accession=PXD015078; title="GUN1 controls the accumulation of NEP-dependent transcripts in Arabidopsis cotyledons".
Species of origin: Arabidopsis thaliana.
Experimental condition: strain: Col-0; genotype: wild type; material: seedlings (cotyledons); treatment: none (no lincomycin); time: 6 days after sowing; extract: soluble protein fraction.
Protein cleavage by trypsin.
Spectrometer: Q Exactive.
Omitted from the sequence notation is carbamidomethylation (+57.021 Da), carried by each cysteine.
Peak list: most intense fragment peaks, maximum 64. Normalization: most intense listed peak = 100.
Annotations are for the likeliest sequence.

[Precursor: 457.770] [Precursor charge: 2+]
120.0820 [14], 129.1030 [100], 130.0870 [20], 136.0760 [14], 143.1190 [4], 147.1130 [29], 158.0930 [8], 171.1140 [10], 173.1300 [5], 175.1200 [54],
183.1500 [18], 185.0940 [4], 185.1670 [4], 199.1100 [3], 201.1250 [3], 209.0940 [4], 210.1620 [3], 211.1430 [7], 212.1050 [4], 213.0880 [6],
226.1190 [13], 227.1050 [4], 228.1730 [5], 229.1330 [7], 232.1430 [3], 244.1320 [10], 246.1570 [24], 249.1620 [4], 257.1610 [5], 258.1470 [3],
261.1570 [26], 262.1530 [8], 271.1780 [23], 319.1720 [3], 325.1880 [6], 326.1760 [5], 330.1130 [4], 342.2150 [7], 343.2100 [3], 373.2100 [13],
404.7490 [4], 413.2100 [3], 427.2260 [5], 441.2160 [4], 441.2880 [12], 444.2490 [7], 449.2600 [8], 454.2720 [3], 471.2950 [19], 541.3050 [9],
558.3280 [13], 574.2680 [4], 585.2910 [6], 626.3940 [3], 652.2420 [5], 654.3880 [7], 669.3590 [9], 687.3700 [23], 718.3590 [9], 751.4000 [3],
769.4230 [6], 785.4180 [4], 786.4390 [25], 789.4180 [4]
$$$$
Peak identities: y1-H2O = 129.1030, y1 = 147.1130, y2 = 261.1570, y7 = 786.4390, y6 = 687.3700, y1-NH3 = 130.0870, y4 = 471.2950, y5 = 558.3280, y2-NH3 = 244.1320, y6-H2O = 669.3590, b5 = 541.3050, precursor-NH3^2 = 449.2600, b5-H2O^2 = 262.1530, b2-NH3 = 211.1430, b6 = 654.3880, b4 = 444.2490, internal PIN = 325.1880, y7-NH3 = 769.4230, b4-NH3 = 427.2260, b2 = 228.1730, y4-NH3 = 454.2720, a6 = 626.3940, b2-H2O = 210.1620, b7-NH3 = 751.4000
Putative IDs:
* KVESPINK	50%
* KVESPLNK	50%
I/L variants: identical fragment masses.